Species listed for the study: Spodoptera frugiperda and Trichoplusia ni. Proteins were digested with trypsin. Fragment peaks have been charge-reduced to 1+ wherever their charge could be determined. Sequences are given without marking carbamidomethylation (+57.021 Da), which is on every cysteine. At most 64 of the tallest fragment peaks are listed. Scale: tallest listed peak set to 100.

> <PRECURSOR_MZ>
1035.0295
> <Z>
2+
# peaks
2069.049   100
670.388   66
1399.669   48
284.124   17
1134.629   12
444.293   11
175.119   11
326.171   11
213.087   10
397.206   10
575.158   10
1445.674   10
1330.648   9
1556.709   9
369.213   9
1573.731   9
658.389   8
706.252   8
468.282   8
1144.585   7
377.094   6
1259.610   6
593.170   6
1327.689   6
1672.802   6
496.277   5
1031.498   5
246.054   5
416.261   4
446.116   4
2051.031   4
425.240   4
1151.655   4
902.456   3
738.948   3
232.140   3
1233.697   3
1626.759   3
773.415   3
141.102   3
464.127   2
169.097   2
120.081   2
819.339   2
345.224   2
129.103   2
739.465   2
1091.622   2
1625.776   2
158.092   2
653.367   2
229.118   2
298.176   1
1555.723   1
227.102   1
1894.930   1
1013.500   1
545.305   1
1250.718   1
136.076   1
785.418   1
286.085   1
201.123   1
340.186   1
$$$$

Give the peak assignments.
y_1-NH3	158.09
y_1	175.12
int(DP)	213.09
int(PE)	227.10
b_2	246.05
int(PEL)	340.19
b_3	377.09
int(PELG)	397.21
y_4	444.29
b_4-H2O	446.12
b_4	464.13
int(PELGV)	496.28
b_5-H2O	575.16
b_5	593.17
y_6-NH3	653.37
y_6	670.39
b_6	706.25
y_13^2+	738.95
y_7	785.42
b_7	819.34
y_10-NH3	1134.63
y_10	1151.66
y_11-NH3	1233.70
y_11	1250.72
b_12	1399.67
b_14	1625.78
b_17	1894.93
p	2069.05

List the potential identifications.
[Formyl]-GCMSELLVPLRDPELGVR
Reliability: 0.90

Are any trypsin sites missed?
1, C-terminal to R11.

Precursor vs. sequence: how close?
The expected m/z is 1035.0295, making the error 0.0 ppm.

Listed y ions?
y1, y4, y6, y7, y10, y11 and y13.